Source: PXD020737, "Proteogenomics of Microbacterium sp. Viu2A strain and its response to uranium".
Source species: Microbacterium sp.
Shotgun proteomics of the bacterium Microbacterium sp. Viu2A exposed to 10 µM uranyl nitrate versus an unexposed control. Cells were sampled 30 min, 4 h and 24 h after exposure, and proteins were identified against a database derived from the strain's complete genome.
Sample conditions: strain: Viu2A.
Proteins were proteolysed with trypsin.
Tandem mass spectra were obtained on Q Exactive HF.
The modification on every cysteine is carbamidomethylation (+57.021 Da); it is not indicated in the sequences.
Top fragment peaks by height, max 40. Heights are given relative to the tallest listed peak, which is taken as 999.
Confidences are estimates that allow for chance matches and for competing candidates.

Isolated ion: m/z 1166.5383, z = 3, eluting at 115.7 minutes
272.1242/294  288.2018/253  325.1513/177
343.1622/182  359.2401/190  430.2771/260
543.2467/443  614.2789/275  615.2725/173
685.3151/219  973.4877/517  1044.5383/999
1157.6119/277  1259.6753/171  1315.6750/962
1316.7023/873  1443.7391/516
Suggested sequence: AAEAEAAAGDDFGGQSFTSEAAGAGTLADDEALAALR
ID confidence: 0.90
Next best: none found
PTMs: none
Chemical formula: C146H225N41O59
Monoisotopic mass: 3496.5866 Da
Matched intensity: 82%
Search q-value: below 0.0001
Neutral mass: 3496.593 Da
Order not fixed by the main ion series: A1-E3, E5-A6, G9-A22, G23-A24, G25-T26, D29-L33, L36-R37
Fragment matches: [(272.1242, "b3"), (288.2018, "y2"), (325.1513, "b4-H2O"), (343.1622, "b4"), (359.2401, "y3"), (430.2771, "y4"), (543.2467, "b6"), (614.2789, "b7"), (685.3151, "b8"), (973.4877, "y9"), (1044.5383, "y10"), (1157.6119, "y11"), (1315.6750, "y13"), (1443.7391, "y15")]